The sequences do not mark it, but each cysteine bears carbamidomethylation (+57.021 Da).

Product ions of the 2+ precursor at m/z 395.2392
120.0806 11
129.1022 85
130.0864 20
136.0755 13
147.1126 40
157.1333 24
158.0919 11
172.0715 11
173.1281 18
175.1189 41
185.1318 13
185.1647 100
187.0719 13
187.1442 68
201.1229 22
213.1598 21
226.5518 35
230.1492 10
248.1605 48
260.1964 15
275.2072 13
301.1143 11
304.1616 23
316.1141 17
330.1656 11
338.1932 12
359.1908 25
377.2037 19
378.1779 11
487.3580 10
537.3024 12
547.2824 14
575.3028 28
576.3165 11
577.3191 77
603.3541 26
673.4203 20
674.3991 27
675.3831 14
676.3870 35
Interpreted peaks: 129.1022 y1-H2O+; 130.0864 y1-NH3+; 147.1126 y1+; 185.1647 a2+; 213.1598 b2+; 230.1492 y2-H2O+; 248.1605 y2+; 330.1656 internal SIE; 359.1908 y3-H2O+; 377.2037 y3+; 577.3191 y5+; 676.3870 y6+
Top candidate: IVSIETK
Match probability: 0.98
Elemental formula: C35H64N8O12 | Calculated mass: 788.4644 Da | Mass error: -0.7 ppm | Intensity explained: 48% | Backbone bonds with an ion: 5 of 6 | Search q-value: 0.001 | Measured neutral mass: 788.464 Da

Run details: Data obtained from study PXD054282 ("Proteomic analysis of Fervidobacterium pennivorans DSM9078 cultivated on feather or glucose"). Species: Fervidobacterium pennivorans DSM 9078. Conditions of this sample: strain: DSM 9078; genome: CP003260. The peptides come from proteins digested with trypsin. Instrument of acquisition: Orbitrap Exploris 480.